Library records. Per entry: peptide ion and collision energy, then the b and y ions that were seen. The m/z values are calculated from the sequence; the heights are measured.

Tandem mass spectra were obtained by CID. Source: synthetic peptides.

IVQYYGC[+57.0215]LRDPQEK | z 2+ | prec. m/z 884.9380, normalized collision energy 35
276.155	1	y2+
341.218	3	b3+
404.214	1	y3+
501.267	53	y4+
504.282	2	b4+
523.258	1	y8++
577.295	1	b9++
616.294	2	y5+
633.301	1	y10++
634.808	1	b10++
667.345	1	b5+
683.335	1	b11++
714.832	4	y11++
724.366	1	b6+
747.364	1	b12++
772.395	5	y6+
778.862	11	y12++
811.885	2	b13++
828.396	5	y13++
997.481	1	b8+
1045.510	3	y8+
1102.531	15	y9+
1153.582	8	b9+
1265.594	10	y10+
1268.609	100	b10+
1365.662	1	b11+
1428.658	6	y11+
1493.721	4	b12+
1556.716	1	y12+
1622.763	3	b13+
1655.785	1	y13+

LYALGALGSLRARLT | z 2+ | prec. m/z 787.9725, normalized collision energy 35
233.150	1	y2+
277.155	12	b2+
348.192	14	b3+
389.251	3	y3+
408.756	1	y7++
437.267	1	y8++
460.288	7	y4+
461.276	2	b4+
493.809	2	y9++
518.297	1	b5+
529.327	3	y10++
557.838	4	y11++
589.334	12	b6+
614.380	4	y12++
616.389	1	y5+
649.899	9	y13++
671.901	100	b13++
702.419	4	b7+
728.443	26	b14++
731.430	6	y14++
759.440	3	b8+
816.505	2	y7+
846.472	1	b9+
873.526	5	y8+
959.556	1	b10+
986.611	3	y9+
1057.648	2	y10+
1114.669	5	y11+
1115.657	11	b11+
1186.694	3	b12+
1227.753	1	y12+
1298.790	1	y13+
1342.795	1	b13+
1461.854	1	y14+

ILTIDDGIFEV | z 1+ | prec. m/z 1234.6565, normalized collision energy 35
394.197	7	y3+
441.307	1	b4+
507.281	2	y4+
556.334	5	b5+
564.303	3	y5+
671.361	24	b6+
679.330	13	y6+
728.383	49	b7+
794.357	33	y7+
841.467	63	b8+
907.441	13	y8+
988.535	33	b9+
1008.488	28	y9+
1117.578	100	b10+

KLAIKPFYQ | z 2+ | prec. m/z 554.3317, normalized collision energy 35
147.076	1	y1+
242.186	11	b2+
310.140	19	y2+
313.223	6	b3+
326.231	1	b6++
398.224	9	y6++
426.307	41	b4+
457.208	4	y3+
481.297	17	b8++
490.284	8	y8++
554.402	1	b5+
651.455	4	b6+
682.356	38	y5+
795.440	23	y6+
798.524	12	b7+
866.477	100	y7+
961.587	41	b8+
979.561	82	y8+

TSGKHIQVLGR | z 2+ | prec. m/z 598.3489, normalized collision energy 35
175.119	1	y1+
189.087	1	b2+
232.140	7	y2+
246.108	1	b3+
256.135	1	b5++
343.221	1	y6++
345.224	9	y3+
374.203	8	b4+
376.706	1	b7++
411.751	25	y7++
426.240	1	b8++
444.293	12	y4+
475.798	8	y8++
504.309	27	y9++
511.262	3	b5+
511.293	3	b10++
547.825	16	y10++
572.352	40	y5+
624.346	15	b6+
685.436	47	y6+
752.405	5	b7+
822.494	100	y7+
851.473	7	b8+
950.589	1	y8+
964.557	6	b9+
1007.611	3	y9+
1021.579	3	b10+
1094.643	1	y10+

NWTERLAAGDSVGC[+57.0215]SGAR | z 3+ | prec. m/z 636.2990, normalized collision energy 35
246.156	2	y2+
275.624	1	y5++
301.130	8	b2+
303.178	5	y3+
304.134	1	y6++
344.164	1	b5++
353.669	3	y7++
390.210	8	y4+
397.185	4	y8++
400.706	1	b6++
402.177	3	b3+
436.225	5	b7++
454.698	3	y9++
471.743	8	b8++
483.209	5	y10++
518.727	5	y11++
531.220	3	b4+
550.240	19	y5+
557.767	14	b10++
601.283	31	b11++
607.262	100	y6+
650.818	12	b12++
679.328	18	b13++
687.321	3	b5+
688.839	2	y14++
706.330	15	y7+
753.360	5	y15++
759.344	9	b14++
793.362	12	y8+
800.405	3	b6+
802.860	12	b15++
803.884	43	y16++
831.370	9	b16++
866.889	4	b17++
871.442	9	b7+
908.389	4	y9+
942.479	5	b8+
965.411	7	y10+
999.501	2	b9+
1036.448	4	y11+
1107.485	1	y12+
1114.528	2	b10+
1201.560	2	b11+
1220.569	1	y13+
1300.628	1	b12+
1357.650	1	b13+

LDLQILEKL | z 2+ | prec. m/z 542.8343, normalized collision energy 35
229.118	22	b2+
251.665	1	y4++
260.197	42	y2+
308.207	1	y5++
342.202	15	b3+
372.237	8	y6++
389.239	34	y3+
428.779	27	y7++
470.261	35	b4+
477.287	98	b8++
486.292	11	y8++
502.324	55	y4+
583.345	84	b5+
615.408	39	y5+
696.429	56	b6+
743.466	33	y6+
825.472	100	b7+
856.550	51	y7+
953.567	52	b8+
971.577	9	y8+

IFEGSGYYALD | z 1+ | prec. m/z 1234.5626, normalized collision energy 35
390.202	1	b3+
447.224	2	b4+
481.229	2	y4+
534.256	1	b5+
591.277	1	b6+
644.293	3	y5+
701.314	1	y6+
754.341	12	b7+
845.368	9	y8+
917.404	23	b8+
974.410	14	y9+
988.441	55	b9+
1101.525	100	b10+
1121.479	4	y10+

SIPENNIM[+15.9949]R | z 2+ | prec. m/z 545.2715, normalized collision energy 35
175.119	1	y1+
201.123	1	b2+
275.144	1	y4++
298.176	1	b3+
322.154	1	y2+
332.166	1	y5++
396.687	1	y6++
427.219	1	b4+
435.238	1	y3+
445.213	100	y7++
501.755	1	y8++
549.281	1	y4+
655.305	1	b6+
663.324	1	y5+
768.389	1	b7+
792.367	1	y6+
889.420	8	y7+
915.424	1	b8+

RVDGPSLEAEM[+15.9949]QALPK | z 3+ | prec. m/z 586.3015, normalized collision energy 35
179.128	1	y3++
186.106	1	b3++
244.166	26	y2+
256.177	1	b2+
263.143	1	b5++
352.194	1	y6++
357.250	10	y3+
363.201	1	b7++
371.204	1	b3+
416.715	1	y7++
428.225	4	b4+
428.287	4	y4+
452.234	2	y8++
463.241	2	b9++
516.755	1	y9++
525.278	1	b5+
527.762	2	b10++
556.345	2	y5+
573.297	1	y10++
601.280	1	b11++
612.310	1	b6+
665.309	4	b12++
665.340	4	y12++
700.827	31	b13++
703.381	1	y6+
725.394	2	b7+
751.364	1	y14++
757.369	100	b14++
800.898	1	y15++
832.423	2	y7+
854.437	1	b8+
903.460	1	y8+
925.474	1	b9+
1032.503	1	y9+
1054.516	1	b10+
1145.587	1	y10+
1201.552	1	b11+
1386.693	1	y13+
1400.647	1	b13+

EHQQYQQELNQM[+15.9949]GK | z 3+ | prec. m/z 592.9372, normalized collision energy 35
176.088	1	y3++
198.087	1	b3++
204.134	7	y2+
240.118	3	y4++
262.117	1	b4++
267.109	3	b2+
297.139	4	y5++
343.648	7	b5++
351.170	17	y3+
353.681	14	y6++
395.167	3	b3+
407.678	30	b6++
418.203	6	y7++
471.707	37	b7++
479.228	21	y4+
482.232	32	y8++
523.226	18	b4+
536.228	100	b8++
546.261	22	y9++
593.271	1	y5+
627.793	15	y10++
649.792	22	b10++
686.289	24	b5+
691.822	1	y11++
706.355	84	y6+
713.821	13	b11++
755.851	6	y12++
787.339	24	b12++
814.348	26	b6+
815.849	13	b13++
824.381	1	y13++
835.398	46	y7+
942.406	8	b7+
963.456	27	y8+
1071.449	8	b8+
1091.515	1	y9+
1184.533	2	b9+
1298.576	1	b10+

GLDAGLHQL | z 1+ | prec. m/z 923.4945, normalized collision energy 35
260.160	1	y2+
357.177	1	b4+
397.219	26	y3+
414.198	1	b5+
510.303	2	y4+
527.282	2	b6+
567.325	8	y5+
638.362	41	y6+
664.341	69	b7+
753.389	16	y7+
792.400	100	b8+
866.473	1	y8+